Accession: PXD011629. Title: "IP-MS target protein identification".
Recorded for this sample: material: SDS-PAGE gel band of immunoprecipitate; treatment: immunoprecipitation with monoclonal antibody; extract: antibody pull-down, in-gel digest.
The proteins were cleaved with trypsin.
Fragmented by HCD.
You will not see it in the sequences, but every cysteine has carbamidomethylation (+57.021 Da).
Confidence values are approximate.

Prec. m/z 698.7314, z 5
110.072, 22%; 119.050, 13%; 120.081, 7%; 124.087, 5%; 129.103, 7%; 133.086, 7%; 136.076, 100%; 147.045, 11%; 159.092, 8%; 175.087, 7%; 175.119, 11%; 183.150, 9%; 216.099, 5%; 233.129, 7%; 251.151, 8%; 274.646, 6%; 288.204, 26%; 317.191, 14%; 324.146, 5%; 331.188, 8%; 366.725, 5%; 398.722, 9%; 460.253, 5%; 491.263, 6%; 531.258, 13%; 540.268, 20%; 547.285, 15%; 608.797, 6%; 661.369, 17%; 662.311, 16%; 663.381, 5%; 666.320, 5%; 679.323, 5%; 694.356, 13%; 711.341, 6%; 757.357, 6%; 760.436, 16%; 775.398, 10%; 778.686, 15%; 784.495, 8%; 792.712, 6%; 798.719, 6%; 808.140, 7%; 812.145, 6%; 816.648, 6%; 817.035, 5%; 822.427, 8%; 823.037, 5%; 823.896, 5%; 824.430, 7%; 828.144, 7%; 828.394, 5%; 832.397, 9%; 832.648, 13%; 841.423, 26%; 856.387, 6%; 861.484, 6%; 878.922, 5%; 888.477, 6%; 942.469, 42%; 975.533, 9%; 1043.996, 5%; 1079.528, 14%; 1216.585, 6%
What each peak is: 175.119: y1; 288.204: y2; 694.356: y5; 841.423: y6; 942.469: y7; 1079.528: y8; 540.268: y8++; 1216.585: y9; 608.797: y9++; 822.427: y12++; 531.258: y8-H2O++; 324.146: internal WH; 110.072: immonium H; 120.081: immonium F; 136.076: immonium Y; 159.092: immonium W
Candidate: YLIEHGIVDNWDDM(+15.99)EKIWHHTFYNELR - 90%
Elemental formula: C160H225N41O46S
Calculated mass: 3488.6248 Da
Share of listed intensity explained: 46%
Backbone bonds with an ion: 8 of 26
Source protein: Actin-1 (ZEAMMB73_Zm00001d019396, A0A1R3QGB5)
Precursor neutral mass: 3488.621 Da
Order not fixed by the main ion series: Y1-E15, K16-W18, Y23-E25